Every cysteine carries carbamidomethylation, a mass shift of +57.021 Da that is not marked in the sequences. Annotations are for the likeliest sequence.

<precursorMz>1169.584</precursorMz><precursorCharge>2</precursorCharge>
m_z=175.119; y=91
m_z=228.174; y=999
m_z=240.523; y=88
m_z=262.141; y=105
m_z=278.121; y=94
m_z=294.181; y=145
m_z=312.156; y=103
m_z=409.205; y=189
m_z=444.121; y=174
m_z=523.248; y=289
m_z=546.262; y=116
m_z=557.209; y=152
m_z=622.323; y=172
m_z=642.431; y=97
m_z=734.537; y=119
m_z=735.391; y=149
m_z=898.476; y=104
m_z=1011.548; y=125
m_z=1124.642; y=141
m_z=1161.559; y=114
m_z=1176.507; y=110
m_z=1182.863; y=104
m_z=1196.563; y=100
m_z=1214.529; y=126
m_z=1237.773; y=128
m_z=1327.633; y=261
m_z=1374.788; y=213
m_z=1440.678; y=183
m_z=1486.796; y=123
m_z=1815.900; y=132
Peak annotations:
262.14 y2
312.16 b3-H2O
409.21 y3
523.25 y4
622.32 y5
735.39 y6
898.48 y7
1011.55 y8
1124.64 y9
1214.53 b10
1327.63 b11
1374.79 y11
1440.68 b12
1486.80 y12-NH3
1815.90 b15
Possible identities: {"ISEFENDEHIILYLVNFDK": "near certain"}
Chemical formula: C108H160N24O34
Monoisotopic mass: 2337.1529 Da
Backbone bonds with an ion: 9 of 18
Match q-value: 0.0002
Residues whose order the peaks leave open: I1-E8, H9-I10, D18-K19

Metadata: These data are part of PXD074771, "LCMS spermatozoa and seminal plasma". Biological source: Equus caballus. Sample details: material: spermatozoa (semen pellet). Cleaved with trypsin. Instrument = Q Exactive HF; fragmentation = HCD.